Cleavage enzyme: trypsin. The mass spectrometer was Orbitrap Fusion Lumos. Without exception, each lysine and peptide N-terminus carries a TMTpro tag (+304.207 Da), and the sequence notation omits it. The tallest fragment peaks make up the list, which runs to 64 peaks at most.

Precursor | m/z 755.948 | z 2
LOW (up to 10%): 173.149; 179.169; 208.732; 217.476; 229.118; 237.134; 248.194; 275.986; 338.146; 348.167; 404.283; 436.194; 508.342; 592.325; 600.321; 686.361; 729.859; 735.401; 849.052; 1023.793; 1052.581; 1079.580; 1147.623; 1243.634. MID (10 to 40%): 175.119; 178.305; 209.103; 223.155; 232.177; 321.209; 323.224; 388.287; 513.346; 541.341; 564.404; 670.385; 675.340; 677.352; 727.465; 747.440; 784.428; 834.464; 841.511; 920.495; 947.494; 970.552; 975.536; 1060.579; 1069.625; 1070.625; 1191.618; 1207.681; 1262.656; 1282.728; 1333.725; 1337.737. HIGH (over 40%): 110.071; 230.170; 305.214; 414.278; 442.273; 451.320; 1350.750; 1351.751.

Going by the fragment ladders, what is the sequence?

From precursor m/z 755.948 and charge 2+, the neutral mass comes to 1509.881 Da.

In the y series, reading runs from the C-terminus and begins at water plus a proton (19.018):
y1 451.320: +432.302 = K(+304.21)
y2 564.404: +113.084 = L/I
y3 727.465: +163.061 = Y
y4 841.511: +114.046 = N
y5 970.552: +129.041 = E
y6 1069.625: +99.073 = V
Gap between the last y ion and the whole peptide (MH+): 441.26 = H with the terminal +304.21

The b-ion series, read from the N-terminus, with a start of 1.007 (one proton):
b1 442.273: +441.266 = H with the terminal +304.21
b2 541.341: +99.068 = V
b3 670.385: +129.044 = E
b4 784.428: +114.043 = N
b5 947.494: +163.066 = Y
b6 1060.579: +113.085 = L/I
The whole peptide (MH+ - H2O) lies 432.30 above the last b ion, matching K(+304.21)

The matched sequence, HVENYLK, has a theoretical mass of 1509.880 Da. Telling L from I takes more than these masses.

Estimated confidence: 0.99
Peak annotations: 110.07 = immonium H, 229.12 = internal-VE, 305.21 = cleaved tag, 414.28 = a1, 442.27 = b1, 451.32 = y1, 513.35 = a2, 541.34 = b2, 564.40 = y2, 670.39 = b3, 727.47 = y3, 747.44 = precursor-NH3(2+), 784.43 = b4, 841.51 = y4, 947.49 = b5, 970.55 = y5, 1060.58 = b6, 1069.63 = y6